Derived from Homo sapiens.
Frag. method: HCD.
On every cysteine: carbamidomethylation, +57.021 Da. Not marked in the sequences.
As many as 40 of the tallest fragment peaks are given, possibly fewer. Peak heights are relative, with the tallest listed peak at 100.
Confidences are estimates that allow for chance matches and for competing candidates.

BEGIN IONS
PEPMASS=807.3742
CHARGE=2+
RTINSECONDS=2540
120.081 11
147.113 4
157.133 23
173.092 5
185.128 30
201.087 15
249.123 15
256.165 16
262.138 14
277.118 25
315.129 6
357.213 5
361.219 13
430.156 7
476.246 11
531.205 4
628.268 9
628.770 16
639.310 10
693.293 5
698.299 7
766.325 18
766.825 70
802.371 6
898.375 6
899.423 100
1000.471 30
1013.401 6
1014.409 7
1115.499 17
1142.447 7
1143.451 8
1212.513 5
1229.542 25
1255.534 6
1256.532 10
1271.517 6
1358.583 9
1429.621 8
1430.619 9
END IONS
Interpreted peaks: {"y3 +VSR": 361.219, "y4 +D": 476.246, "y5 +Y": 639.310, "y6 +Y": 802.371, "y7 +P": 899.423, "y8 +T": 1000.471, "y9 +D": 1115.499, "y10 +N": 1229.542, "y11 +E": 1358.583, "y12 +A": 1429.621, "b2 +AL": 185.128, "b3 +A": 256.165, "y10-NH3": 1212.513, "b7-NH3": 698.299, "a2": 157.133, "int(AE-CO)": 173.092, "int(AE)": 201.087, "int(AEN)": 315.129, "int(AEND)": 430.156, "y12 isotope": 1430.619}
Proposed sequence: ALAENDTPYYDVSR
P(correct): 99%
Precursor error: -1.9 ppm; Cleavages seen: 10 of 13; From protein: VIP peptides (VIP, P01282); Neutral mass: 1612.734 Da